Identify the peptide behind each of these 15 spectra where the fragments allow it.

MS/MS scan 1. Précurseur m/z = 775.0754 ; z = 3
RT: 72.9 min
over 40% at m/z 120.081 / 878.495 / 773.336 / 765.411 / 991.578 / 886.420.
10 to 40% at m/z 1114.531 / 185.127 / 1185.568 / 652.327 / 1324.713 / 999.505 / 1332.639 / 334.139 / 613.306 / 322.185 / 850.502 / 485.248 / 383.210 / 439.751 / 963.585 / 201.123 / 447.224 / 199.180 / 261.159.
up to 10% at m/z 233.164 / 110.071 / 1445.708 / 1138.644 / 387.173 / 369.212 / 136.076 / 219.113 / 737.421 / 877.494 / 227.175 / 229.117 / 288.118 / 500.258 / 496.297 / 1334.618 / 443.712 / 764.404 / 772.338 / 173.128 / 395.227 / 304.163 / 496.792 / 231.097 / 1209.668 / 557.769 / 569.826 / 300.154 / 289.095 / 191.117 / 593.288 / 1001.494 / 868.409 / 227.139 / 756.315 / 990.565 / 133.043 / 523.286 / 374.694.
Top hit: LR[Label:13C(6)15N(4)]DQELILFADLLC[Carbamidomethyl]QYHR[Label:13C(6)15N(4)]
Probability: 0.99
Modifications: a heavy SILAC label on R2, carbamidomethylation on C14 and a heavy SILAC label on R18 | Calculated mass: 2322.2058 Da | Explained intensity: 92% | Precursor neutral mass: 2322.204 Da
Ion assignments: 110.071 (H immonium), 120.081 (F immonium), 133.043 (C(cam) immonium), 136.076 (Y immonium), 185.127 (y1), 191.117 (int(FA-CO)), 199.180 (int(LI-CO)), 201.123 (int(DL-CO)), 219.113 (int(FA)), 227.175 (int(LI)), 229.117 (int(DL)), 233.164 (int(LF-CO)), 261.159 (int(LF)), 289.095 (int(C[Carbamidomethyl]Q)), 300.154 (int(ADL)), 322.185 (y2), 334.139 (int(FAD)), 374.694 (b6-NH3(2+)), 383.210 (b6(2+)), 387.173 (y5(2+)), 395.227 (b3), 439.751 (b7(2+)), 443.712 (y6(2+)), 447.224 (int(LFAD)), 485.248 (y3), 496.297 (b8(2+)), 500.258 (y7(2+)), 523.286 (b4), 557.769 (y8(2+)), 569.826 (b9(2+)), 593.288 (y9(2+)), 613.306 (y4), 652.327 (b5), 737.421 (a6), 756.315 (y5-NH3), 765.411 (b6), 773.336 (y5), 850.502 (a7), 878.495 (b7), 886.420 (y6), 963.585 (a8), 991.578 (b8), 999.505 (y7), 1114.531 (y8), 1138.644 (b9), 1185.568 (y9), 1324.713 (b11), 1332.639 (y10), 1445.708 (y11)

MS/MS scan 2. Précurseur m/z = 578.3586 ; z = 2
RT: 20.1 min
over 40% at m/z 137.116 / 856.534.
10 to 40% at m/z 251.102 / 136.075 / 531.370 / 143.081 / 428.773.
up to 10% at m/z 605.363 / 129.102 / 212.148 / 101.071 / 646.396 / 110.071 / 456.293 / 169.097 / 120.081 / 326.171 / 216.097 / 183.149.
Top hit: YK[Label:13C(6)15N(2)]PLDLR[Label:13C(6)15N(4)]PK[Label:13C(6)15N(2)]
Probability: 0.80
Could also be: other 0.20
Precursor neutral mass: 1154.703 Da
Ion assignments: 136.075 (Y immonium), 137.116 (y1-H2O), 326.171 (int(PLD)), 428.773 (y7(2+)), 531.370 (y4), 605.363 (int(PLDLR[Label:13C(6)15N(4)])), 646.396 (y5), 856.534 (y7)

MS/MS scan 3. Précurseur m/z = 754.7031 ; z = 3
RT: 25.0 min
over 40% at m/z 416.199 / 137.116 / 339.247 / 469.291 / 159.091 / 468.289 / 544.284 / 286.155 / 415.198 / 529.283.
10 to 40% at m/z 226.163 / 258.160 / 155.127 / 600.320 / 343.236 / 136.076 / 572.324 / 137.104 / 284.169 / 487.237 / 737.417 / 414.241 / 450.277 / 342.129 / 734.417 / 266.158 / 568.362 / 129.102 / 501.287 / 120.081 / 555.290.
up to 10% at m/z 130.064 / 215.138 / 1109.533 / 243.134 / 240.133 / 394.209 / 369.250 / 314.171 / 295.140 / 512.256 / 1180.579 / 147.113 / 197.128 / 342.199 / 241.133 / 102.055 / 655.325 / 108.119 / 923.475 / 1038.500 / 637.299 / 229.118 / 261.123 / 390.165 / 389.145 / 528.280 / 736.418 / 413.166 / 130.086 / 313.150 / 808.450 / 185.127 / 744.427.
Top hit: K[Label:13C(6)15N(2)]LGEMWNNTAADDK[Label:13C(6)15N(2)]QPYEK[Label:13C(6)15N(2)]
Probability: 0.90
Modifications: a heavy SILAC label on K1, a heavy SILAC label on K14 and a heavy SILAC label on K19 | Calculated mass: 2261.0849 Da | Explained intensity: 26% | Precursor neutral mass: 2261.087 Da
Ion assignments: 102.055 (E immonium), 136.076 (Y immonium), 137.116 (y1-H2O), 155.127 (y1), 159.091 (W immonium), 266.158 (y2-H2O), 284.169 (y2), 544.284 (y4), 808.450 (y6), 923.475 (y7), 1038.500 (y8), 1109.533 (y9), 1180.579 (y10)

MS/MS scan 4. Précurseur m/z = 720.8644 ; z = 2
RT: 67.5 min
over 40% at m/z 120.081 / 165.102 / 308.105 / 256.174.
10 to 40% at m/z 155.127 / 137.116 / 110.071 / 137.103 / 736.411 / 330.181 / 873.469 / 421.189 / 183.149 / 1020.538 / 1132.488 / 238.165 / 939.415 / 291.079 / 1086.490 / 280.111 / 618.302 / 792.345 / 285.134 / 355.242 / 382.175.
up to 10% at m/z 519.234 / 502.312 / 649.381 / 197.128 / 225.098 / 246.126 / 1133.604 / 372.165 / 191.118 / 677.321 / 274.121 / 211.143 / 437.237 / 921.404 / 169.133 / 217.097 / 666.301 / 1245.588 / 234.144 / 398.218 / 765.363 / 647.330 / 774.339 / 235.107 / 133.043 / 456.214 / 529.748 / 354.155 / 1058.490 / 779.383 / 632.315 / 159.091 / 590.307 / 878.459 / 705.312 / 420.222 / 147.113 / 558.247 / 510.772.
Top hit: FC[Carbamidomethyl]LFHSFFVTK[Label:13C(6)15N(2)]
Probability: 0.99
Modifications: carbamidomethylation on C2 and a heavy SILAC label on K11 | Calculated mass: 1439.7151 Da | Explained intensity: 70% | Precursor neutral mass: 1439.714 Da
Ion assignments: 110.071 (H immonium), 120.081 (F immonium), 133.043 (C(cam) immonium), 137.116 (y1-H2O), 155.127 (y1), 217.097 (int(SF-H2O)), 225.098 (int(HS)), 235.107 (int(SF)), 238.165 (y2-H2O), 246.126 (int(C[Carbamidomethyl]L-CO)), 256.174 (y2), 274.121 (int(C[Carbamidomethyl]L)), 280.111 (a2), 285.134 (int(FH)), 308.105 (b2), 354.155 (int(FHS-H2O)), 355.242 (y3), 372.165 (int(FHS)), 382.175 (int(SFF)), 398.218 (int(LFH)), 421.189 (b3), 437.237 (y7(2+)), 502.312 (y4), 510.772 (y8(2+)), 519.234 (int(FHSF)), 558.247 (int(C[Carbamidomethyl]LFH)), 647.330 (y10(2+)), 649.381 (y5), 677.321 (a5), 705.312 (b5), 736.411 (y6), 774.339 (b6-H2O), 792.345 (b6), 873.469 (y7), 921.404 (b7-H2O), 939.415 (b7), 1020.538 (y8), 1058.490 (a8), 1086.490 (b8)

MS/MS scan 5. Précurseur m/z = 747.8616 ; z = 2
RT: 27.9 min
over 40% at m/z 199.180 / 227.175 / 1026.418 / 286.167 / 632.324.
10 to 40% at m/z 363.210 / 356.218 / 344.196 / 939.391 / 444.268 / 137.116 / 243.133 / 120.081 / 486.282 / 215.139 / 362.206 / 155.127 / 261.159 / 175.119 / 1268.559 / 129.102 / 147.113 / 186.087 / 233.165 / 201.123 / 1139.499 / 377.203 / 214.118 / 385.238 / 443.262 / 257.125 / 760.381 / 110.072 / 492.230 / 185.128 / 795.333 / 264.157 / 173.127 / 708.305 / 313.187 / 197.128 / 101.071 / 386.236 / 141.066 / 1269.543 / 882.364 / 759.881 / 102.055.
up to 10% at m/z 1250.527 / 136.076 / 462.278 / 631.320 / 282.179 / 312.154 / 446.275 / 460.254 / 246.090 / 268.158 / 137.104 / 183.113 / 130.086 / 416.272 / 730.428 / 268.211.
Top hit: ILELSGSSSEDSE[Methyl]K
Probability: 0.85
Could also be: other 0.15
Modifications: methylation on E13 | Calculated mass: 1493.7097 Da | Explained intensity: 37% | Precursor neutral mass: 1493.709 Da
Ion assignments: 102.055 (E immonium), 129.102 (y1-H2O), 130.086 (y1-NH3), 147.113 (y1), 199.180 (a2), 227.175 (b2), 356.218 (b3), 377.203 (y3), 492.230 (y4), 708.305 (y6), 795.333 (y7), 882.364 (y8), 939.391 (y9), 1026.418 (y10), 1139.499 (y11), 1250.527 (y12-H2O), 1268.559 (y12)

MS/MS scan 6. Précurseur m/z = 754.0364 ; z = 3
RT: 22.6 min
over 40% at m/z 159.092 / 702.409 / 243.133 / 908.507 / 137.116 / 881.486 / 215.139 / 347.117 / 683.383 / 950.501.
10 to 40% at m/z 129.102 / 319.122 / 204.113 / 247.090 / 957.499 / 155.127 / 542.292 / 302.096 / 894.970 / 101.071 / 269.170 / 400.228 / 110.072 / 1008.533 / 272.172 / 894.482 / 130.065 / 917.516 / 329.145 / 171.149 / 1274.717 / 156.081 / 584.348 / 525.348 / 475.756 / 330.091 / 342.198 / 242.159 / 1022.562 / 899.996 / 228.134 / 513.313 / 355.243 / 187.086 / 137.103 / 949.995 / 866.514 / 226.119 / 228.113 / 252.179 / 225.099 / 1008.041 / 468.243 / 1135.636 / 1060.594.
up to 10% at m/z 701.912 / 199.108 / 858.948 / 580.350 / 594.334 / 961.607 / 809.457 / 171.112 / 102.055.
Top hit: WC[Carbamidomethyl]PTTNKPVKS[Phospho]PTPTVNPR
Probability: 0.90
Modifications: carbamidomethylation on C2 and phosphorylation on S11 | Calculated mass: 2259.0871 Da | Explained intensity: 35% | Precursor neutral mass: 2259.087 Da
Ion assignments: 159.092 (W immonium), 272.172 (y2), 319.122 (a2), 342.198 (y6(2+)), 347.117 (b2), 475.756 (y9-H3PO4(2+)), 542.292 (int(PTTNK)), 683.383 (y6), 701.912 (y13-H3PO4(2+)), 809.457 (y15-H3PO4(2+)), 881.486 (y8), 908.507 (y17-H3PO4(2+)), 950.501 (y9-H3PO4), 957.499 (y17(2+)), 1274.717 (y12-H3PO4)

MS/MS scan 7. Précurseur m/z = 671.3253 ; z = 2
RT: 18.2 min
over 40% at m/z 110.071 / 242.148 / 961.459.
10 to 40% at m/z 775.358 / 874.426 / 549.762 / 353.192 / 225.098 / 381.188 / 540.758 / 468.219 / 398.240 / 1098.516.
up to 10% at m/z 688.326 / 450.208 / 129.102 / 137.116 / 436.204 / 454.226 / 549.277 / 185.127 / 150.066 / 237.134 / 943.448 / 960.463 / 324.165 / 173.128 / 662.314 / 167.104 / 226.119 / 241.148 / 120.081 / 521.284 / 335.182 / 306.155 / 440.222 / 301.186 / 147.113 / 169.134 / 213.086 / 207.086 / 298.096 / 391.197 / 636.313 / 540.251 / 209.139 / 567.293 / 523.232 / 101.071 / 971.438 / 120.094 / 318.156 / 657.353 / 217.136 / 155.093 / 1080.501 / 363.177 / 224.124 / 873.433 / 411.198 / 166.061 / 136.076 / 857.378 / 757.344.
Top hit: GSVHSVSFSPDGR[Label:13C(6)15N(4)]
Probability: 0.99
Modifications: a heavy SILAC label on R13 | Calculated mass: 1340.6348 Da | Explained intensity: 80% | Precursor neutral mass: 1340.636 Da
Ion assignments: 110.071 (H immonium), 120.081 (F immonium), 185.127 (y1), 207.086 (int(HS-H2O)), 209.139 (int(VH-CO)), 213.086 (int(PD)), 225.098 (int(HS)), 226.119 (b3-H2O), 237.134 (int(VH)), 242.148 (y2), 306.155 (int(SVH-H2O)), 324.165 (int(SVH)), 353.192 (a4), 363.177 (b4-H2O), 381.188 (b4), 411.198 (int(SVHS)), 440.222 (a5), 450.208 (b5-H2O), 454.226 (y4), 468.219 (b5), 540.758 (y10-H2O(2+)), 549.277 (b6-H2O), 549.762 (y10(2+)), 567.293 (b6), 636.313 (b7-H2O), 662.314 (precursor-H2O(2+)), 688.326 (y6), 757.344 (y7-H2O), 775.358 (y7), 874.426 (y8), 943.448 (y9-H2O), 961.459 (y9), 1080.501 (y10-H2O), 1098.516 (y10)

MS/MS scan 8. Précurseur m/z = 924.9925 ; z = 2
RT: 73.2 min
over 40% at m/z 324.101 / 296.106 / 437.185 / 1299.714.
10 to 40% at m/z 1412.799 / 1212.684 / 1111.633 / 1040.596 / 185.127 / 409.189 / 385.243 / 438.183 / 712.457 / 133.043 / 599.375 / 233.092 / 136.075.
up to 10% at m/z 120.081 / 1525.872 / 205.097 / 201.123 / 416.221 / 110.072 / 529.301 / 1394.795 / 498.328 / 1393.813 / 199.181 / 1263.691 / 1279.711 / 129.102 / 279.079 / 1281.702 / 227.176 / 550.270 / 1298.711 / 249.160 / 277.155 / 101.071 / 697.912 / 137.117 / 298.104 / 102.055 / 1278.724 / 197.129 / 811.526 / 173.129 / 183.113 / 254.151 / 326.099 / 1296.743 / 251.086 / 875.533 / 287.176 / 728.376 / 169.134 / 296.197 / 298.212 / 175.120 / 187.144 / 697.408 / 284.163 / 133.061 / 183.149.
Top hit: C[Carbamidomethyl]YILSTADNVLTLSLR[Label:13C(6)15N(4)]
Probability: 0.99
Modifications: carbamidomethylation on C1 and a heavy SILAC label on R16 | Calculated mass: 1847.9691 Da | Explained intensity: 77% | Precursor neutral mass: 1847.970 Da
Ion assignments: 133.043 (a1), 136.075 (Y immonium), 173.129 (int(LS-CO)), 183.113 (int(LS-H2O)), 185.127 (y1), 199.181 (int(IL-CO)), 201.123 (int(LS)), 227.176 (int(IL)), 249.160 (int(YI-CO)), 277.155 (int(YI)), 296.106 (a2), 298.212 (y2), 324.101 (b2), 385.243 (y3), 409.189 (a3), 437.185 (b3), 498.328 (y4), 550.270 (b4), 599.375 (y5), 712.457 (y6), 811.526 (y7), 1040.596 (y9), 1111.633 (y10), 1212.684 (y11), 1281.702 (y12-H2O), 1299.714 (y12), 1394.795 (y13-H2O), 1412.799 (y13), 1525.872 (y14)

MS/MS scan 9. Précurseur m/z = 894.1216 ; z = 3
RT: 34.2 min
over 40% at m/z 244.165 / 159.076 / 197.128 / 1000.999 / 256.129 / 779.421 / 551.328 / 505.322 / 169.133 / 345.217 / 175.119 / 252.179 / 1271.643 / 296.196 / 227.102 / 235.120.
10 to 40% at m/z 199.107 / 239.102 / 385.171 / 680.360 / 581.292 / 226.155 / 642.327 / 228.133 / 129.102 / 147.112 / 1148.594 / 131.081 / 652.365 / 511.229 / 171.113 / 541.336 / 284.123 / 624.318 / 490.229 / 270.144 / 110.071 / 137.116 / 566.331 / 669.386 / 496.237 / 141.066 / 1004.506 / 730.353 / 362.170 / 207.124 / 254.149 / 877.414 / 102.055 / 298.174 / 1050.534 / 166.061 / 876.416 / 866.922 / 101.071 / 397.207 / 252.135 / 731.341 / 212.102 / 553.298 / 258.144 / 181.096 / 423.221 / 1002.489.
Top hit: [Carbamidomethyl]-TPEPVVPTAPEPHPTTSTDQPVTPK
Probability: 0.35
Could also be: other 0.65
Precursor neutral mass: 2679.343 Da
Ion assignments: 101.071 (Q immonium), 102.055 (E immonium), 110.071 (H immonium), 129.102 (y1-H2O), 131.081 (a1), 147.112 (y1), 159.076 (b1), 226.155 (y2-H2O), 228.133 (a2), 244.165 (y2), 252.135 (int(PTA-H2O)), 256.129 (b2), 270.144 (int(PTA)), 296.196 (int(PVV)), 298.174 (int(VPT)), 385.171 (b3), 423.221 (int(PEPV)), 496.237 (int(PTAPE)), 541.336 (y5), 553.298 (a5), 581.292 (b5), 652.365 (y6-NH3), 669.386 (y6), 680.360 (b6), 1000.999 (y19(2+)), 1050.534 (y20(2+)), 1148.594 (y22(2+)), 1271.643 (y12)

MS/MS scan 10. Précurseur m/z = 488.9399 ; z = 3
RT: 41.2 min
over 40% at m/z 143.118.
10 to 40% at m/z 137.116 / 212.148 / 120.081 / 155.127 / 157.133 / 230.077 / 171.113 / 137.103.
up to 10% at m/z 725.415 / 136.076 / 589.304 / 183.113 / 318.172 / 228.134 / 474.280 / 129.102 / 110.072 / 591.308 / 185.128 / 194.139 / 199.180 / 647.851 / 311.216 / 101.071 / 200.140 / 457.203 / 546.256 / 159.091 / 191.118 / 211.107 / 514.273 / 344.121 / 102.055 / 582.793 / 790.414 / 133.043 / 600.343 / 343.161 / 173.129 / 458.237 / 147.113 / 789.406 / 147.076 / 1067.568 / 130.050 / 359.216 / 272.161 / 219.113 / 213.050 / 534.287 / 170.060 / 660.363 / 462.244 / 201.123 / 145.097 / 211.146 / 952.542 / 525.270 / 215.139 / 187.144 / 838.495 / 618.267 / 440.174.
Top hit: GILNDNIK[Label:13C(6)15N(2)]DYVGK[Label:13C(6)15N(2)]
Probability: 0.99
Modifications: a heavy SILAC label on K8 and a heavy SILAC label on K13 | Calculated mass: 1463.7955 Da | Explained intensity: 62% | Precursor neutral mass: 1463.798 Da
Ion assignments: 136.076 (Y immonium), 137.116 (y1-H2O), 143.118 (a2), 155.127 (y1), 171.113 (b2), 194.139 (y2-H2O), 200.140 (int(LN-CO)), 212.148 (y2), 228.134 (int(LN)), 230.077 (int(ND)), 311.216 (y3), 343.161 (int(LND)), 344.121 (int(NDN)), 457.203 (int(LNDN)), 474.280 (y4), 514.273 (int(K[Label:13C(6)15N(2)]DYV)), 534.287 (y9(2+)), 582.793 (y10-NH3(2+)), 589.304 (y5), 591.308 (y10(2+)), 647.851 (y11(2+)), 725.415 (y6), 838.495 (y7), 952.542 (y8), 1067.568 (y9)

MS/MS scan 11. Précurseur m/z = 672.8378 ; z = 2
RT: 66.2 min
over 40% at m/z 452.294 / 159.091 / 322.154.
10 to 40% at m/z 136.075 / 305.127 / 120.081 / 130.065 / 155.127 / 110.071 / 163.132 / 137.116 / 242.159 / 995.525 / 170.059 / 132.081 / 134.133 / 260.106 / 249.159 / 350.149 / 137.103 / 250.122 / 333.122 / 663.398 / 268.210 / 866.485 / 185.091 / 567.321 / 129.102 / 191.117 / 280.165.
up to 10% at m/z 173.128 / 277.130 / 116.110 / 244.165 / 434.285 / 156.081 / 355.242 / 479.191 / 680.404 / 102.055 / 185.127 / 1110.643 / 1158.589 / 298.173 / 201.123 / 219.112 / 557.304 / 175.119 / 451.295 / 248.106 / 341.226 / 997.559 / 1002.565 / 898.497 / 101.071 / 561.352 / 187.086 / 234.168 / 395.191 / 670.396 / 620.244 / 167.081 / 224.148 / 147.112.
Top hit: WYEWLDPSIK[Label:13C(6)15N(2)]
Probability: 0.99
Modifications: a heavy SILAC label on K10 | Calculated mass: 1343.6641 Da | Explained intensity: 50% | Precursor neutral mass: 1343.661 Da
Ion assignments: 102.055 (E immonium), 136.075 (Y immonium), 137.116 (y1-H2O), 155.127 (y1), 159.091 (W immonium), 167.081 (int(PS-H2O)), 173.128 (int(SI-CO)), 185.091 (int(PS)), 201.123 (int(SI)), 268.210 (y2), 280.165 (int(PSI-H2O)), 298.173 (int(PSI)), 322.154 (a2), 350.149 (b2), 355.242 (y3), 434.285 (y4-H2O), 452.294 (y4), 479.191 (b3), 567.321 (y5), 680.404 (y6), 866.485 (y7), 995.525 (y8), 1158.589 (y9)

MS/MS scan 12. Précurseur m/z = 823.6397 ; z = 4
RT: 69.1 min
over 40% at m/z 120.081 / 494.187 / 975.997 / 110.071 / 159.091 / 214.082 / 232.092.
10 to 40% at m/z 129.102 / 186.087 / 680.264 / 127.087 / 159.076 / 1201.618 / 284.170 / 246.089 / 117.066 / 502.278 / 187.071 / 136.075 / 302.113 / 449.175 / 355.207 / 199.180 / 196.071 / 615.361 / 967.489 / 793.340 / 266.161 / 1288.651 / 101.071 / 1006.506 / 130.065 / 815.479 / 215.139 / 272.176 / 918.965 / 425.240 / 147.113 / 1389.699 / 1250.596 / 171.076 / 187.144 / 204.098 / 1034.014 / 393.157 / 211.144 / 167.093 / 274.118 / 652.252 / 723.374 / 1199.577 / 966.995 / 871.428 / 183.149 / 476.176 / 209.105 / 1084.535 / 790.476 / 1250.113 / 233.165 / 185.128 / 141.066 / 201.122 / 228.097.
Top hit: [Carbamidomethyl]-SSFDWLTGSSTDPLVDHTSPSSDSLLFAHK
Probability: 0.70
Could also be: other 0.30
Precursor neutral mass: 3290.530 Da
Ion assignments: 110.071 (H immonium), 117.066 (a1), 120.081 (F immonium), 129.102 (y1-H2O), 141.066 (int(TG-H2O)), 147.113 (y1), 159.076 (int(TG)), 159.091 (W immonium), 183.149 (int(PL-CO)), 187.144 (int(LT-CO)), 201.122 (int(SL)), 204.098 (a2), 209.105 (int(AH)), 211.144 (int(PL)), 214.082 (b2-H2O), 215.139 (int(LT)), 232.092 (b2), 266.161 (y2-H2O), 274.118 (int(DW-CO)), 284.170 (y2), 302.113 (int(DW)), 355.207 (y3), 425.240 (int(DPLV)), 476.176 (b4-H2O), 494.187 (b4), 502.278 (y4), 615.361 (y5), 680.264 (b5), 815.479 (y7), 871.428 (y25(3+)), 918.965 (y17-NH3(2+)), 966.995 (y18-H2O(2+)), 967.489 (y18-NH3(2+)), 975.997 (y18(2+)), 1199.577 (y23(2+)), 1201.618 (y11), 1250.113 (y24(2+)), 1288.651 (y12), 1389.699 (y13)

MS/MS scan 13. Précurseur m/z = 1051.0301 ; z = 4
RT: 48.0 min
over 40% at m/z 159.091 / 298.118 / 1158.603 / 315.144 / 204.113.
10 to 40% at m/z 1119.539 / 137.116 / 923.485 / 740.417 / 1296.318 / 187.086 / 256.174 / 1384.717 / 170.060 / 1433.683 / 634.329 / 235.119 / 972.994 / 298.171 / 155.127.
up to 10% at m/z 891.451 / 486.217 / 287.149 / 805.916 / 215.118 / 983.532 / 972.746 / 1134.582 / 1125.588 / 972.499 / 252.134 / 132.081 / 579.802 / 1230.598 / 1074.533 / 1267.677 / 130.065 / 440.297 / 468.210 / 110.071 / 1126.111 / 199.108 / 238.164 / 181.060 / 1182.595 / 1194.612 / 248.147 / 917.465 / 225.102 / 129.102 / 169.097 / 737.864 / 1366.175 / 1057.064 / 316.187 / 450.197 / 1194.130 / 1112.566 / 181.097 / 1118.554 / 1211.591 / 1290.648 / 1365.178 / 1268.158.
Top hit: WQPTASEPVK[Label:13C(6)15N(2)]DADPHFHHFLLSQTEK[Label:13C(6)15N(2)]PAVC[Carbamidomethyl]YQAITK[Label:13C(6)15N(2)]
Probability: 0.90
Modifications: a heavy SILAC label on K10, a heavy SILAC label on K26, carbamidomethylation on C30 and a heavy SILAC label on K36 | Calculated mass: 4200.0953 Da | Explained intensity: 63% | Precursor neutral mass: 4200.091 Da
Ion assignments: 110.071 (H immonium), 137.116 (y1-H2O), 155.127 (y1), 159.091 (W immonium), 169.097 (int(PA)), 181.097 (int(PT-H2O)), 199.108 (int(PT)), 235.119 (int(PH)), 238.164 (y2-H2O), 256.174 (y2), 287.149 (a2), 298.118 (b2-NH3), 315.144 (b2), 440.297 (y4), 486.217 (int(PTASE)), 579.802 (y10(2+)), 634.329 (int(PVK[Label:13C(6)15N(2)]DAD)), 891.451 (y7), 923.485 (y23(3+)), 972.499 (y8-H2O), 983.532 (y17(2+)), 1057.064 (y18(2+)), 1125.588 (y19(2+)), 1134.582 (y29(3+)), 1158.603 (y10), 1194.130 (y20(2+)), 1230.598 (b11-NH3), 1267.677 (y21(2+)), 1296.318 (y34(3+)), 1384.717 (y23(2+)), 1433.683 (b13)

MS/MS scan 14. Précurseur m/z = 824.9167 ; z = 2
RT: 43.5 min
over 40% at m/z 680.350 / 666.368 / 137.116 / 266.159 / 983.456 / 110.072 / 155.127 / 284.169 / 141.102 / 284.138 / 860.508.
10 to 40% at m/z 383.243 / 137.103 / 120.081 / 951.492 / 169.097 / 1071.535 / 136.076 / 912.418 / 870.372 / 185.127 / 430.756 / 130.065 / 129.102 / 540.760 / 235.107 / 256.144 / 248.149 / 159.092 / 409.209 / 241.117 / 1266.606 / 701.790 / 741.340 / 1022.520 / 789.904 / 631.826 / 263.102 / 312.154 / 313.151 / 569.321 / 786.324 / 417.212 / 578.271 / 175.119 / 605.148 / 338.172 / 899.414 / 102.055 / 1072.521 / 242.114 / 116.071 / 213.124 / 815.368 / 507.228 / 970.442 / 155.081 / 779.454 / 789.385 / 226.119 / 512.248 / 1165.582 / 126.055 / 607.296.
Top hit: APGSAGHYELPWVEK[Label:13C(6)15N(2)]
Probability: 0.99
Modifications: a heavy SILAC label on K15 | Calculated mass: 1647.8137 Da | Explained intensity: 54% | Precursor neutral mass: 1647.819 Da
Ion assignments: 102.055 (E immonium), 110.072 (H immonium), 136.076 (Y immonium), 137.116 (y1-H2O), 141.102 (a2), 155.081 (int(PG)), 155.127 (y1), 159.092 (W immonium), 169.097 (b2), 226.119 (b3), 242.114 (int(PGS)), 256.144 (int(PW-CO)), 266.159 (y2-H2O), 284.138 (int(PW)), 284.169 (y2), 313.151 (b4), 383.243 (y3), 507.228 (int(PGSAGH)), 512.248 (int(PWVE)), 540.760 (b11(2+)), 569.321 (y4), 578.271 (b7), 666.368 (y5), 741.340 (b8), 779.454 (y6), 789.385 (y14(2+)), 870.372 (b9), 983.456 (b10), 1266.606 (b12)

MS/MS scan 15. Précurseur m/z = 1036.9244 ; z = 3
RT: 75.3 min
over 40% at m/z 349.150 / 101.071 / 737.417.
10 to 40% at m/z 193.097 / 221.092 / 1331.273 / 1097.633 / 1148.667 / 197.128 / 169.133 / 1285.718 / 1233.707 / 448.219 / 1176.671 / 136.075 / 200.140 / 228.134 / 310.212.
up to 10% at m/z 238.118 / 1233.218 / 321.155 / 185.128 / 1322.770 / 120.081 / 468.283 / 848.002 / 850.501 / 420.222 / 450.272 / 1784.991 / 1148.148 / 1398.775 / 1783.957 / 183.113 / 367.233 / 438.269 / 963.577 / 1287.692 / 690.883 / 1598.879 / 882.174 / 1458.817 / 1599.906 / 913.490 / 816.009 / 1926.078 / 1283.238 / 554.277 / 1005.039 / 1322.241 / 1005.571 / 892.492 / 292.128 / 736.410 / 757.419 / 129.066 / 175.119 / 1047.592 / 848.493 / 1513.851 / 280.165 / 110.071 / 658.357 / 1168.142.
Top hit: GYQVPVLGTPSLLGQSLLHGQLIPTTGPVR[Label:13C(6)15N(4)]
Probability: 0.99
Modifications: a heavy SILAC label on R30 | Calculated mass: 3107.7371 Da | Explained intensity: 81% | Precursor neutral mass: 3107.751 Da
Ion assignments: 101.071 (Q immonium), 110.071 (H immonium), 136.075 (Y immonium), 169.133 (int(VP-CO)), 185.128 (y1), 193.097 (a2), 197.128 (int(VP)), 200.140 (int(QV-CO)), 221.092 (b2), 228.134 (int(QV)), 292.128 (int(YQ)), 310.212 (int(PVL)), 321.155 (a3), 349.150 (b3), 367.233 (int(PVLG)), 420.222 (a4), 438.269 (y4), 448.219 (b4), 468.283 (int(PVLGT)), 737.417 (y7), 757.419 (b7), 850.501 (y8), 892.492 (y17(2+)), 963.577 (y9), 1005.571 (y19(2+)), 1097.633 (y21(2+)), 1148.148 (y22(2+)), 1148.667 (y11), 1168.142 (y23-NH3(2+)), 1176.671 (y23(2+)), 1233.218 (y24(2+)), 1285.718 (y12), 1322.241 (y26-H2O(2+)), 1322.770 (y26-NH3(2+)), 1331.273 (y26(2+))

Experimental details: Origin (species): Homo sapiens. Recorded for this sample: strain: HEK293T; material: nuclear extract pull-down; extract: mononucleosome pull-down, in-gel digest; bait: H2AK119ub1 mononucleosome and unmodified H2A mononucleosome mixed. Digestion protease: trypsin. Instrument: Q Exactive, HCD.